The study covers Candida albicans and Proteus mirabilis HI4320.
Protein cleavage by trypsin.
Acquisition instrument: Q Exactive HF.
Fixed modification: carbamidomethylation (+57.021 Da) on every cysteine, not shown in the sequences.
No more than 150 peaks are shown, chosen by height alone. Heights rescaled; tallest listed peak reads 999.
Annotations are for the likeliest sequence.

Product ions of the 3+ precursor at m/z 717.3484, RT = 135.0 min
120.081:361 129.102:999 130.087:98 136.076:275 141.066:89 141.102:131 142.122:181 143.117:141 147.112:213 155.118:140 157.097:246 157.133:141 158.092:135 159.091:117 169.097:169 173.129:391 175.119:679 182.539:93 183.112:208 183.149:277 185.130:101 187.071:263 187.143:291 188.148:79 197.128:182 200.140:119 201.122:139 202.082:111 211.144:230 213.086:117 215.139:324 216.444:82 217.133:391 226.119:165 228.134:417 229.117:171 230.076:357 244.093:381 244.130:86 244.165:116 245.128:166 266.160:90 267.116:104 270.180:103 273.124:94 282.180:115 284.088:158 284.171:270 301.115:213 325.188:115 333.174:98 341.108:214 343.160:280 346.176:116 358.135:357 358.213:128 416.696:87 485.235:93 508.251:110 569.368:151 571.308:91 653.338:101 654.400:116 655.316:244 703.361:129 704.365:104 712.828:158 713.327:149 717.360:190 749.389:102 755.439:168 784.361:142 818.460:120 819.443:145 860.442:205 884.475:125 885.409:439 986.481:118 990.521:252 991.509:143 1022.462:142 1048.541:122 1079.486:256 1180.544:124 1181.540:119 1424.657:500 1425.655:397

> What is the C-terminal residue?
R = arginine.

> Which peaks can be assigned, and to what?
175.119 -> y1 +R | 508.251 -> y4 +FAD | 655.316 -> y5 +F | 784.361 -> y6 +E | 885.409 -> y7 +T | 1022.462 -> y8 +H | 1079.486 -> y9 +G | 1180.544 -> y10 +T | 1424.657 -> y12 +PF | 712.828 -> y12++ | 157.097 -> b2 +GV | 270.180 -> b3 +I | 158.092 -> y1-NH3 | 129.102 -> a2 | 228.134 -> internal AGV | 244.093 -> internal DAG | 301.115 -> internal NDA | 325.188 -> internal AGVP | 343.160 -> internal IND | 346.176 -> internal PFT | 358.135 -> internal NDAG | 120.081 -> F immonium | 713.327 -> y12++ isotope | 1181.540 -> y10 isotope | 1425.655 -> y12 isotope

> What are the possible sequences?
GVINDAGVPFTGHTEFFADR, probability 99%

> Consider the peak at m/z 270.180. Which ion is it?
m/z 270.180 is labelled b3, which refers to the first 3 residues (GVI), charge 1+.